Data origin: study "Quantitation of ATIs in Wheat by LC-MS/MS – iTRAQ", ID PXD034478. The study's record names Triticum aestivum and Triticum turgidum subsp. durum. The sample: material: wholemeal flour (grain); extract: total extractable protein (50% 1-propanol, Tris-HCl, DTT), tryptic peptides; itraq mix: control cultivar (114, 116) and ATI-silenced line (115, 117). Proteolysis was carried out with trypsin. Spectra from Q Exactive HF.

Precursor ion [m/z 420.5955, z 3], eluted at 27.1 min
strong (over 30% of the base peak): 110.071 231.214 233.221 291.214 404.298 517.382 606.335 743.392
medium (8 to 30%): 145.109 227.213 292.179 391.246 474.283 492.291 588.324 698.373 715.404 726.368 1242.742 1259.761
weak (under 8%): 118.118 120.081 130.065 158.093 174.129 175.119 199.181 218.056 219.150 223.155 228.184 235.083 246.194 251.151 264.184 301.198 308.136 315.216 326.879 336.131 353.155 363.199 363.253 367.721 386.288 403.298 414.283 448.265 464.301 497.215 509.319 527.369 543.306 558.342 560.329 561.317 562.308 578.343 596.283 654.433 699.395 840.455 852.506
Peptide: [iTRAQ4plex]-FVTNHLLK[iTRAQ4plex]
Match probability: 0.99
Competing matches: nothing close
Formula: C54[13C]6H98N14[15N]2O13 | Calculated monoisotopic mass: 1258.7641 Da | Mass error: +0.4 ppm | Bond coverage: 7 of 7 | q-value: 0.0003
Fragment annotation: 110.071 is H immonium, 404.298 is y2, 606.335 is b4, 291.214 is y1, 517.382 is y3, 743.392 is b5, 726.368 is b5-NH3, 715.404 is a5, 588.324 is b4-H2O, 145.109 is tag ion, 292.179 is b1, 474.283 is b3-H2O, 391.246 is b2, 1259.761 is parent, 492.291 is b3, 654.433 is y4, 578.343 is a4, 120.081 is F immonium, 264.184 is a1, 852.506 is y6-NH3, 363.253 is a2, 223.155 is int HL-CO, 363.199 is b5-H2O²⁺, 251.151 is int HL, 386.288 is y2-H2O, 464.301 is a3, 353.155 is int TNH